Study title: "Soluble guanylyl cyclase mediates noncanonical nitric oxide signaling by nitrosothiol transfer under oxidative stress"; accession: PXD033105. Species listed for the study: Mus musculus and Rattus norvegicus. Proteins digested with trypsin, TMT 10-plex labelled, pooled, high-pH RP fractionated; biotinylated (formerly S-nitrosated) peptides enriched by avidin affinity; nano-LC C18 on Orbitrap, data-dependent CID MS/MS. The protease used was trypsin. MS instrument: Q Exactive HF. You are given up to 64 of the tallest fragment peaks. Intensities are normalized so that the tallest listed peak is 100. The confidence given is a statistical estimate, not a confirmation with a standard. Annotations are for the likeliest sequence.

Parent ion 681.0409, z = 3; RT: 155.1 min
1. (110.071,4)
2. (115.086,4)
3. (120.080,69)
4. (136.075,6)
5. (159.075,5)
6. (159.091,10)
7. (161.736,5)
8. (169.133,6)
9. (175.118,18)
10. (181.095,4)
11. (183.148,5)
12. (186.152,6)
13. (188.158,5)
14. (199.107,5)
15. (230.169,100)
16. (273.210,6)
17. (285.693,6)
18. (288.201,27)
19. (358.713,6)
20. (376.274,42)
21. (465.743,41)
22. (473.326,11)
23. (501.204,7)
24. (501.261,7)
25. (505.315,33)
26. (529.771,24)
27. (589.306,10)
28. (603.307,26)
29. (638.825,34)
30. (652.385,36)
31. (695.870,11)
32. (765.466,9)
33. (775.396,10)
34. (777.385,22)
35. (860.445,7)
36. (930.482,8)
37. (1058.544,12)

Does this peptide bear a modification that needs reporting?
Yes, this peptide has a TMT 6/10/11-plex tag on the N-terminus and a TMT 6/10/11-plex tag on K15.

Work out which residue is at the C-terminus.
Lysine, i.e. K.

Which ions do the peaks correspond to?
y1 376.274; y2 505.315; y3 652.385; y4 765.466; b7 930.482; b7(2+) 465.743; b8(2+) 501.261; b9 1058.544; b9(2+) 529.771; b10(2+) 603.307; b11(2+) 638.825; SA internal 159.075; imm. F 120.080; whole tag 230.169

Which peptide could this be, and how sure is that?
(tmt)-RESAAADAGFALFEK(tmt)
Estimated confidence: near certain, 99%
Could also be: nothing close

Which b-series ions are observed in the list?
b7, b8, b9, b10 and b11.

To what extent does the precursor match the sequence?
Calculated m/z: 681.0421; error: -1.8 ppm.

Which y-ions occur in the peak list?
y1, y2, y3 and y4.